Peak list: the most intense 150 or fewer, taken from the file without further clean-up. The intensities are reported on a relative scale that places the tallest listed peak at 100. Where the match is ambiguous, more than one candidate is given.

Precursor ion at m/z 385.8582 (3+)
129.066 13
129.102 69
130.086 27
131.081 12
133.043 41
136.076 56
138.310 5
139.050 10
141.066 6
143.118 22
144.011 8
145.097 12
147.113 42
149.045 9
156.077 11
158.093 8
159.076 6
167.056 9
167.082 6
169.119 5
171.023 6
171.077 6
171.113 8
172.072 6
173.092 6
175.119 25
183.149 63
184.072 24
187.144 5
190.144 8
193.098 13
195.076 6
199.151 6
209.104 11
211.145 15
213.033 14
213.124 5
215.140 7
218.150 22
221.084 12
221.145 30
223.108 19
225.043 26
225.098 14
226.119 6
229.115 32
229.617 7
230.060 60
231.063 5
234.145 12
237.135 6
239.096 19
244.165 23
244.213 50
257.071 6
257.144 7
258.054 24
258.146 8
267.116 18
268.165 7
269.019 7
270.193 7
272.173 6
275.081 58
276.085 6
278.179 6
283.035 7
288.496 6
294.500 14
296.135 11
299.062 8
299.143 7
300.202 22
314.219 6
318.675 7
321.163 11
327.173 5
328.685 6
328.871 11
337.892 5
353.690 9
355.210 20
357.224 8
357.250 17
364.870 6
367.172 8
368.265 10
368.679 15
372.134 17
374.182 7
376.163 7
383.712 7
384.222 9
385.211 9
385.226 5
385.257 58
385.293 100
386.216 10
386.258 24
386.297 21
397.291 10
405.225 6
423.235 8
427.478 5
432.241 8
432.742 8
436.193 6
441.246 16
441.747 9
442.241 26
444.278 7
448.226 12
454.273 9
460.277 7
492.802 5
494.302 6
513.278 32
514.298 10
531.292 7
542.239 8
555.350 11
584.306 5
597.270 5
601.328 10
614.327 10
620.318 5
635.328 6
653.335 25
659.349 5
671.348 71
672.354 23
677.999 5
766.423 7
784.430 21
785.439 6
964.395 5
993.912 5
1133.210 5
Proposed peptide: C[Carbamidomethyl]NPLGTASHAK (confidence 0.99)
Molecular formula: C47H78N16O16S
Theoretical neutral mass: 1154.5502 Da
Precursor error: +2.2 ppm
Share of listed intensity explained: 32%
Bonds covered: 9 of 10
From protein: 40S ribosomal protein S23, putative (EHI_020310, C4M5B7)
Position in protein: 36-46
Taxon: Entamoeba histolytica
Neutral mass: 1154.553 Da
Assigned peaks:
y1-18	129.102
y1-17	130.086
a1	133.043
y1	147.113
y2	218.150
b2-18	257.071
y5^2	257.144
b2-17	258.054
int(PLG)	268.165
b2	275.081
b2+i	276.085
y9^3	294.500
int(ASH)	296.135
y7-18^2	327.173
y3	355.210
int(ASHA)	367.172
b3	372.134
y8-18^2	383.712
y9-18^2	432.241
y9-18^2+i	432.742
y9^2	441.246
y9^2+i	441.747
y4	442.241
y5	513.278
b5	542.239
y6	614.327
y7-18	653.335
y7	671.348
y7+i	672.354
y8-18	766.423
y8	784.430
y8+i	785.439

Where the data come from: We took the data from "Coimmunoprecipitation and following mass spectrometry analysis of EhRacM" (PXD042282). Species: Entamoeba histolytica HM-1:IMSS. Recorded for this sample: strain: HM-1:IMSS; material: trophozoites; genotype: empty vector (pEhEx-HA mock); treatment: DSP crosslinking; medium: BIS medium; extract: anti-HA co-immunoprecipitation eluate. The proteins had been digested by trypsin. Acquisition instrument: Orbitrap Fusion Lumos.